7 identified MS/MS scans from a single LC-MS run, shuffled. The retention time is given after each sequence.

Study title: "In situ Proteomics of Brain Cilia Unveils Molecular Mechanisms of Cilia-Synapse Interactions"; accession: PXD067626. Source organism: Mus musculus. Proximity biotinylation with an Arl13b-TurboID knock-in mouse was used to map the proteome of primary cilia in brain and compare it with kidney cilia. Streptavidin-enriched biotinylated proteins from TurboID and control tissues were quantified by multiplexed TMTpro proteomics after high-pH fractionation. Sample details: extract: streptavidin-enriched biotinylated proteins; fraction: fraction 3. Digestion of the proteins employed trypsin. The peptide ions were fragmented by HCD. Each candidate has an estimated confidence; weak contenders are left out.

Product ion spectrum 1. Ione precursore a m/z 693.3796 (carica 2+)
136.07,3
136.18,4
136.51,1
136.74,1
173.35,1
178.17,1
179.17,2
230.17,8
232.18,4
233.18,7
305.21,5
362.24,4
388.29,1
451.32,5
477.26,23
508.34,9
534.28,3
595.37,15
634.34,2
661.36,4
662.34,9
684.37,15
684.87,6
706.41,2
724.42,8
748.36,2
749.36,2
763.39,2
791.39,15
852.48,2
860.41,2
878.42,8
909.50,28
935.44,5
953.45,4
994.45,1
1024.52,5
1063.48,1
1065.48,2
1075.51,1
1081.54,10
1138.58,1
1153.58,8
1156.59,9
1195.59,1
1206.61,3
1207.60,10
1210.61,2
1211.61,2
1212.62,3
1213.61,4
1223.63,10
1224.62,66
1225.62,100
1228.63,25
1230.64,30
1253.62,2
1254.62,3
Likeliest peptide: [+304.2071]-GN[+0.9840]GQESGK[+304.2071] (confidence 99%)
Matched peaks: {"305.21": "cleaved tag", "362.24": "b1", "451.32": "y1", "477.26": "b2", "508.34": "y2", "534.28": "b3", "595.37": "y3", "634.34": "a4", "662.34": "b4", "684.37": "p-H2O(2+)", "684.87": "p-NH3(2+)", "706.41": "y4-H2O", "724.42": "y4", "763.39": "a5", "791.39": "b5", "852.48": "y5", "860.41": "b6-H2O", "878.42": "b6", "909.50": "y6", "935.44": "b7", "1024.52": "y7"}
Eluted at 10.3 min

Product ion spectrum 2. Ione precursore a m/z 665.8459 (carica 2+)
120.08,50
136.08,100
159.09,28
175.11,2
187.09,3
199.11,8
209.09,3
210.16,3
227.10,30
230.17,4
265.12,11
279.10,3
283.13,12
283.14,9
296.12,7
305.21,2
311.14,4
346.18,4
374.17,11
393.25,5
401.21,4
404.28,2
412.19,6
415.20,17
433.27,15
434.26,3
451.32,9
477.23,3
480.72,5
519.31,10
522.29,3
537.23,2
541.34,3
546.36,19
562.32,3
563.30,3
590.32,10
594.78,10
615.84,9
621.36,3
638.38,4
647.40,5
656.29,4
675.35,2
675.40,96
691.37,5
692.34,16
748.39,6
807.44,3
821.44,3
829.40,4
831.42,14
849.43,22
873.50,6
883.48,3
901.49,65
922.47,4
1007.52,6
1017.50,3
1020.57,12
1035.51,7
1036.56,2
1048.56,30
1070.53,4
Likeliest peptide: [+304.2071]-QLEPEFYT (confidence 95%)
Matched peaks: {"120.08": "immonium F", "136.08": "immonium Y", "199.11": "internal EP-CO", "209.09": "internal EP-H2O", "227.10": "internal EP", "265.12": "y2-H2O", "283.13": "y2", "283.14": "internal FY-CO", "305.21": "cleaved tag", "311.14": "internal FY", "374.17": "internal PEF", "412.19": "y3-H2O", "433.27": "b1", "537.23": "internal PEFY", "546.36": "b2", "647.40": "a3", "656.29": "y5", "675.40": "b3", "873.50": "a5", "883.48": "b5-H2O", "901.49": "b5", "1020.57": "a6", "1048.56": "b6"}
Eluted at 65.0 min

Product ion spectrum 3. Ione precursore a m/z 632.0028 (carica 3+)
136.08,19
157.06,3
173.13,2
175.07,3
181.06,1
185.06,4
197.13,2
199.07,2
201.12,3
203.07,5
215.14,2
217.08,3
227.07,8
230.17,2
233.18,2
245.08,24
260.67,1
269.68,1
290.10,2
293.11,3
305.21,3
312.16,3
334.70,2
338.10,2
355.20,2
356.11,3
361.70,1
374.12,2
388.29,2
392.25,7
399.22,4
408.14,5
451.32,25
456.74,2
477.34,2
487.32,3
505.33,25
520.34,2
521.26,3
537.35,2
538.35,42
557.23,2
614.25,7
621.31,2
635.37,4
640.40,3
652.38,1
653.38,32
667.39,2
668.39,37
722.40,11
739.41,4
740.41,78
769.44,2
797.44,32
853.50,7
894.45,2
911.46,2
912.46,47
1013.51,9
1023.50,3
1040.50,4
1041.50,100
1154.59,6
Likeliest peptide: [+304.2071]-SLYEDEISDSK[+304.2071] (confidence 99%)
Matched peaks: {"136.08": "immonium Y", "173.13": "internal IS-CO", "175.07": "internal SD-CO", "185.06": "internal SD-H2O", "201.12": "internal IS", "203.07": "internal SD", "217.08": "internal ED-CO", "227.07": "internal ED-H2O", "245.08": "internal ED", "260.67": "y2-H2O(2+)", "269.68": "y2(2+)", "290.10": "internal SDS", "293.11": "internal YE", "305.21": "cleaved tag", "356.11": "internal EDE-H2O", "361.70": "y4-H2O(2+)", "374.12": "internal EDE", "392.25": "b1", "408.14": "internal YED", "451.32": "y1", "477.34": "a2", "487.32": "b2-H2O", "505.33": "b2", "520.34": "y2-H2O", "538.35": "y2", "635.37": "y3-H2O", "640.40": "a3", "653.38": "y3", "668.39": "b3", "722.40": "y4-H2O", "740.41": "y4", "769.44": "a4", "797.44": "b4", "853.50": "y5", "894.45": "b5-H2O", "912.46": "b5", "1013.51": "a6", "1023.50": "b6-H2O", "1041.50": "b6", "1154.59": "b7"}
Eluted at 51.1 min

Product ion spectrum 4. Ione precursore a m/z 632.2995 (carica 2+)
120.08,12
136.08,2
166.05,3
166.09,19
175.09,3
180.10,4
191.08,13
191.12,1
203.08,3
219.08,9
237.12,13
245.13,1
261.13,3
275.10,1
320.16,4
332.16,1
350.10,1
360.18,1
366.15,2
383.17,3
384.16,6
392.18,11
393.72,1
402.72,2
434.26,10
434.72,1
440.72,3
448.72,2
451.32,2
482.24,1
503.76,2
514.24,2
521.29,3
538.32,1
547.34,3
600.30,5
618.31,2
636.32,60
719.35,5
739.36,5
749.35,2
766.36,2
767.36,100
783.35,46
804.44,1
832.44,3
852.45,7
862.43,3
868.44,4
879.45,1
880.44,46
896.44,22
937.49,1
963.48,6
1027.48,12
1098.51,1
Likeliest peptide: [+304.2071]-ESDMIM[+15.9949]AF (confidence 99%)
Matched peaks: {"120.08": "immonium F", "166.09": "y1", "191.08": "internal M[+15.9949]A-CO", "219.08": "internal M[+15.9949]A", "237.12": "y2", "245.13": "internal MI", "261.13": "internal IM[+15.9949]", "320.16": "y3-CH4SO", "332.16": "internal IM[+15.9949]A", "366.15": "y3-H2O", "384.16": "y3", "434.26": "b1", "521.29": "b2", "600.30": "p-CH4SO(2+)", "618.31": "b3-H2O", "636.32": "b3", "739.36": "a4", "749.35": "b4-H2O", "767.36": "b4", "852.45": "a5", "862.43": "b5-H2O", "880.44": "b5", "963.48": "b6-CH4SO", "1027.48": "b6", "1098.51": "b7"}
Eluted at 67.8 min

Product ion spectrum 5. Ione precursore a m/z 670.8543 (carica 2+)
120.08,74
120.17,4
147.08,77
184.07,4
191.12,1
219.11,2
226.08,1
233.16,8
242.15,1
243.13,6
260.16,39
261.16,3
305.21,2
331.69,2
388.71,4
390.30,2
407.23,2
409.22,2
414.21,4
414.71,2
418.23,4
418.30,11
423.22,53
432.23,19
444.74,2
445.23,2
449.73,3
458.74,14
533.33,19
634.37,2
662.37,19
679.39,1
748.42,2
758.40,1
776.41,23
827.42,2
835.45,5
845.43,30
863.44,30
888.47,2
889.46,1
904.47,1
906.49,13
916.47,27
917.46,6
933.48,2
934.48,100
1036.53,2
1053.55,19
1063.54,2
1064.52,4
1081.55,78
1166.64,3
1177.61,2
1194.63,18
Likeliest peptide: [+304.2071]-LDENSAFLQ (confidence 99%)
Matched peaks: {"120.08": "immonium F", "147.08": "y1", "191.12": "internal AF-CO", "219.11": "internal AF", "233.16": "internal FL-CO", "242.15": "y2-H2O", "243.13": "y2-NH3", "260.16": "y2", "261.16": "internal FL", "305.21": "cleaved tag", "390.30": "a1", "407.23": "y3", "418.30": "b1", "533.33": "b2", "634.37": "a3", "662.37": "b3", "748.42": "a4", "758.40": "b4-H2O", "776.41": "b4", "835.45": "a5", "845.43": "b5-H2O", "863.44": "b5", "906.49": "a6", "916.47": "b6-H2O", "917.46": "b6-NH3", "934.48": "b6", "1053.55": "a7", "1063.54": "b7-H2O", "1064.52": "b7-NH3", "1081.55": "b7", "1166.64": "a8", "1177.61": "b8-NH3", "1194.63": "b8"}
Eluted at 63.0 min

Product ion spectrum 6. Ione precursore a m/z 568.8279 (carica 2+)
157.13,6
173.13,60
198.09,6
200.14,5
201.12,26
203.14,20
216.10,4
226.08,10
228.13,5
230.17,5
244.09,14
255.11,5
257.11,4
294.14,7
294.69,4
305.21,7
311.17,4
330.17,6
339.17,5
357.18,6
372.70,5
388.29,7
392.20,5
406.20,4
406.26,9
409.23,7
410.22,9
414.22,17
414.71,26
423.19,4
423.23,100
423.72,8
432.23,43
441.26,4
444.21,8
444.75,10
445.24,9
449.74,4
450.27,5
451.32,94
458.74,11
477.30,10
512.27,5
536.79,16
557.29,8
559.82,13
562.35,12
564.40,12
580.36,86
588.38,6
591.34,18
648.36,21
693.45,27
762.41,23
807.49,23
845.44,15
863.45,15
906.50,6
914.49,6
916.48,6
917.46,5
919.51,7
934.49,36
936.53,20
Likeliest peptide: TVENLEK[+304.2071] (confidence 95%)
Matched peaks: {"173.13": "a2", "201.12": "b2", "305.21": "cleaved tag", "330.17": "b3", "339.17": "internal ENL-H2O", "357.18": "internal ENL", "444.21": "b4", "451.32": "y1", "557.29": "b5", "559.82": "p-H2O(2+)", "562.35": "y2-H2O", "580.36": "y2", "693.45": "y3", "807.49": "y4", "919.51": "y5-NH3", "936.53": "y5"}
Eluted at 20.2 min

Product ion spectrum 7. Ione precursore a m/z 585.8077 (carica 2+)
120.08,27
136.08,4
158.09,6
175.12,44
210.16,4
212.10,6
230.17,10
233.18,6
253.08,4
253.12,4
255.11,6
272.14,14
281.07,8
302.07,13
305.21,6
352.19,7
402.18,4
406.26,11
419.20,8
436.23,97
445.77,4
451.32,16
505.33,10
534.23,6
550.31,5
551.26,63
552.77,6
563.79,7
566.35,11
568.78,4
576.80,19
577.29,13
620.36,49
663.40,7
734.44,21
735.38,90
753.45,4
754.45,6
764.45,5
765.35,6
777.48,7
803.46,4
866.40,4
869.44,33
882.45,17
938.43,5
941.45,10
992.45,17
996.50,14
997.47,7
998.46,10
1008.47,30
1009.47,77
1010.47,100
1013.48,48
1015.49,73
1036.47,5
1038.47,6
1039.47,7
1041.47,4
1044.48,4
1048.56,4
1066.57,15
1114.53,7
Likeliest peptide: [+304.2071]-TVDDFNR (confidence 99%)
Matched peaks: {"120.08": "immonium F", "158.09": "y1-NH3", "175.12": "y1", "272.14": "y2-NH3", "305.21": "cleaved tag", "406.26": "b1", "419.20": "y3-NH3", "436.23": "y3", "505.33": "b2", "534.23": "y4-NH3", "551.26": "y4", "576.80": "p-H2O(2+)", "577.29": "p-NH3(2+)", "620.36": "b3", "735.38": "b4", "765.35": "y6", "882.45": "b5", "996.50": "b6"}
Eluted at 22.9 min